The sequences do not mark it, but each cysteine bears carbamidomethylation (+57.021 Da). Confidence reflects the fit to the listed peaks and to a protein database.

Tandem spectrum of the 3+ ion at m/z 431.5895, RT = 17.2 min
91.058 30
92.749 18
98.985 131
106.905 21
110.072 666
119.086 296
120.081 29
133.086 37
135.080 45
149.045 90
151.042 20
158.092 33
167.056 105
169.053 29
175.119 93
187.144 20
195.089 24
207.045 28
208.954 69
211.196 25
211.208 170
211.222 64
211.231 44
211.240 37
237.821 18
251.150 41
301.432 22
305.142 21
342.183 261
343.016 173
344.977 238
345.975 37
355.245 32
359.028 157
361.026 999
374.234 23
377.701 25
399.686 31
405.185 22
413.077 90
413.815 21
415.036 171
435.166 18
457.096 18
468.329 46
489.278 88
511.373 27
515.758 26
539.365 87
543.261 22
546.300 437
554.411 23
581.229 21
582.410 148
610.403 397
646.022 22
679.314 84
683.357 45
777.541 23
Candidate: RVVIAAHGNSIR
Confidence in the match: confident
Modified residues: none
Elemental formula: C55H97N21O15
Calculated mass: 1291.7473 Da
Error: -0.5 ppm
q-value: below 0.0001
Protein's organism: Cupriavidus necator
Measured neutral mass: 1291.747 Da
Residues whose order the peaks leave open: R1-V3, N9-I11
Fragment matches:
110.07: imm H
120.08: b2-NH3++
158.09: y1-NH3
175.12: y1
342.18: y6++
355.25: b3
374.23: b7++
377.70: y7++
468.33: b4
489.28: y4
511.37: a5
539.37: b5
546.30: y5
582.41: a6
610.40: b6
683.36: y6

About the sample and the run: This one is from Cupriavidus necator H16. Conditions of this sample: strain: H16 (DSM 428); genome: GCA_000009285.2; material: whole cells; setting: chemostat steady state; medium: minimal medium, ammonium limitation (fructose carbon source); dilution rate: 0.20 per hour. The digestion used trypsin. Acquired on Q Exactive HF with HCD.